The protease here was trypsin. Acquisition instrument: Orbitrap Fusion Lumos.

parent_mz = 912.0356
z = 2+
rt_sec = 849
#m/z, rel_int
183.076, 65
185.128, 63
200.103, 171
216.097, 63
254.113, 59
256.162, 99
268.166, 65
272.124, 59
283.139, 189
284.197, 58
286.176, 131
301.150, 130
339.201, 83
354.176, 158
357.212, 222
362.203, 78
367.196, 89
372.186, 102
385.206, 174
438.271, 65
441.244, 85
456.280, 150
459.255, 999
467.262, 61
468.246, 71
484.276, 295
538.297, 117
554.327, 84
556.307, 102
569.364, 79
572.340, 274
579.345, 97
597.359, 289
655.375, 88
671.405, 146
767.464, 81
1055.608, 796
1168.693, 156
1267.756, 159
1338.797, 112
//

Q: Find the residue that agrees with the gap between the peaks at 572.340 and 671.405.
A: Measured gap 99.065 versus residue mass 99.068: a match to valine (V).

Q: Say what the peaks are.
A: y3+ (362.203), y4+ (459.255), y5+ (572.340), y6+ (671.405), y10+ (1055.608), y11+ (1168.693), y12+ (1267.756), y13+ (1338.797), b2+ (200.103), b3+ (301.150), b4+ (372.186), b6+ (556.307), b7+ (655.375), y4-H2O+ (441.244), y5-H2O+ (554.327), y7-NH3+ (767.464), b2-NH3+ (183.076), b3-H2O+ (283.139), b4-H2O+ (354.176), b5-H2O+ (467.262), b5-NH3+ (468.246), b6-H2O+ (538.297), int AL (185.128), int SQ (216.097), int PSS-H2O (254.113), int TAL-H2O (268.166), int PSS (272.124), int LAV (284.197), int TAL (286.176), int TALA (357.212), int IPSS (385.206), int PSSIV (484.276), int PSSIVL (597.359)

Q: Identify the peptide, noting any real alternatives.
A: AQTALAVIPSSIVLPSQK (confident, 99%)

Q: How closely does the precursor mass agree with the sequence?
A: Against the calculated m/z of 912.0355, the error is +0.1 ppm.

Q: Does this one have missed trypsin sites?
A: None.